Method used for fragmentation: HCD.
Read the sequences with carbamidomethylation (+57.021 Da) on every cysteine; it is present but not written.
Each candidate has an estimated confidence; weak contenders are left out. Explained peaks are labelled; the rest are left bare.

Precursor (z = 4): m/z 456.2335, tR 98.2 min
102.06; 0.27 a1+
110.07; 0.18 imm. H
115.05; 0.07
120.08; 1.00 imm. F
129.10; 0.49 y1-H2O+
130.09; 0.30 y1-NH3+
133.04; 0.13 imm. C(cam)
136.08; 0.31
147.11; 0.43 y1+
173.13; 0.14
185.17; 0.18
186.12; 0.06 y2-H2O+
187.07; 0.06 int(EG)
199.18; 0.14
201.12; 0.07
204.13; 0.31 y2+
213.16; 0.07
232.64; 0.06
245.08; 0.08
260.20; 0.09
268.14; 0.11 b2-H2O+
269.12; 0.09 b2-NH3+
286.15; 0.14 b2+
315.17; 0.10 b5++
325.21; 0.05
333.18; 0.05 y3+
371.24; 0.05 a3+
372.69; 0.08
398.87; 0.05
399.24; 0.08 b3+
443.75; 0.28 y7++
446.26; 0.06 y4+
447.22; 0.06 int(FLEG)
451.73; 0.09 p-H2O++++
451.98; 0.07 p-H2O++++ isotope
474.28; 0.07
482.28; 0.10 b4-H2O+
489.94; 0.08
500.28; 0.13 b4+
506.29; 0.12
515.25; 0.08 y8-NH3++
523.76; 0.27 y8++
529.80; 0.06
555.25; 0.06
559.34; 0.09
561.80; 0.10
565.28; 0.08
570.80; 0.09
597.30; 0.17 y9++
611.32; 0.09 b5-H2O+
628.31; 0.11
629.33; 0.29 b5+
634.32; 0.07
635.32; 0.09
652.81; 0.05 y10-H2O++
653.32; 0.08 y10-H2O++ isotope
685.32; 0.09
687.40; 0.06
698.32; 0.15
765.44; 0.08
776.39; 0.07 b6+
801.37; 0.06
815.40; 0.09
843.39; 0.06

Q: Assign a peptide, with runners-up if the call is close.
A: ERITEFCHRFLEGK - 99%

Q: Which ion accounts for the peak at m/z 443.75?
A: m/z 443.75 is identified as y7++, representing the last 7 residues (HRFLEGK), charge 2+.

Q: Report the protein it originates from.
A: Protein disulfide-isomerase (P4HB, P07237), residues 337 to 350.